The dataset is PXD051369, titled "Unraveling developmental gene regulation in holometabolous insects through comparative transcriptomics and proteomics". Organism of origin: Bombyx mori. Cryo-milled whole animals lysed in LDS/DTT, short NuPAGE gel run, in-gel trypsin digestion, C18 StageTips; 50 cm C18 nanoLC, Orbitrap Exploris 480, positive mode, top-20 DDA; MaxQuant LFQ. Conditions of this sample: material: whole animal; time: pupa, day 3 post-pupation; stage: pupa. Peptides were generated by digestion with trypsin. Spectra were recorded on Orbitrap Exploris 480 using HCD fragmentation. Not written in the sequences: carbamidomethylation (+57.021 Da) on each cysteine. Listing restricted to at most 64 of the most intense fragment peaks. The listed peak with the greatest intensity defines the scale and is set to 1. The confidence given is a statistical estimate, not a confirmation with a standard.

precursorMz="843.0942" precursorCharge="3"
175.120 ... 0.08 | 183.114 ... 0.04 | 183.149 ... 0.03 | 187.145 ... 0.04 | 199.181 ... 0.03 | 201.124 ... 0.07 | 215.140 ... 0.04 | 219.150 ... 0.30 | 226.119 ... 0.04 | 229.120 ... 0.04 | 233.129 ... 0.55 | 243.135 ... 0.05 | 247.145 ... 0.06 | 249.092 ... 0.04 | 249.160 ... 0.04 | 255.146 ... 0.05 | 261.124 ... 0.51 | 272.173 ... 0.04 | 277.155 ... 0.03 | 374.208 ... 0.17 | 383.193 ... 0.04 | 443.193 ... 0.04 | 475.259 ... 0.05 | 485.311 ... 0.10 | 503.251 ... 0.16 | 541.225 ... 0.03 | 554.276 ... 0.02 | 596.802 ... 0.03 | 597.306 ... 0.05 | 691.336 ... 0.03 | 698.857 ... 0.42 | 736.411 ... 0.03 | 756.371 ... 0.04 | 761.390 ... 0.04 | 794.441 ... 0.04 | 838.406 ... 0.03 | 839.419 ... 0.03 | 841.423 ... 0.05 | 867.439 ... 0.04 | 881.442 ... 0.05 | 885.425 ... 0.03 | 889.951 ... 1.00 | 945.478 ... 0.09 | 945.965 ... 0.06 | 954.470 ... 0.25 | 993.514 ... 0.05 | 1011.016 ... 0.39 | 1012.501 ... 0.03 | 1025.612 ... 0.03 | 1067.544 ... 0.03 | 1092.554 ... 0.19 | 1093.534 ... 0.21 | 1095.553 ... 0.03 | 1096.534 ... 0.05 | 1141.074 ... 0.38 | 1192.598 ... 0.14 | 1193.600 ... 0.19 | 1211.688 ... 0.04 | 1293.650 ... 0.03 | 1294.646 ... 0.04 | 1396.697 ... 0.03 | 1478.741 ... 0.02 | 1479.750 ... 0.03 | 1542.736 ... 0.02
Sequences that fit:
* FVPYLEPGIDFRPETSPYFPR (very high, 99%)
Molecular formula: C122H171N27O32; Calculated monoisotopic mass: 2526.2583 Da; Error: +1.0 ppm; Explained intensity: 77%; Neutral mass: 2526.261 Da; Stretches of unproven order: F1-V2, G8-I9, F11-R12, P13-E14, S16-F19
Peak labels: 889.951 = y15(2+); 233.129 = internal-PY-CO; 261.124 = internal-PY; 698.857 = y11(2+); 1011.016 = y17(2+); 1141.074 = y19(2+); 219.150 = a2; 954.470 = y16(2+); 1093.534 = y9; 1092.554 = y18(2+); 374.208 = internal-PYL; 503.251 = internal-PYLE; 175.120 = y1; 201.124 = internal-ID-CO; 945.965 = y16-NH3(2+); 247.145 = b2; 255.146 = y2-NH3; 881.442 = b15(2+); 243.135 = internal-LE; 841.423 = y14(2+); 383.193 = internal-PGID; 249.160 = internal-YL-CO; 867.439 = y7; 215.140 = internal-LE-CO; 272.173 = y2; 229.120 = internal-ID; 756.371 = y12(2+); 277.155 = internal-YL; 1396.697 = y11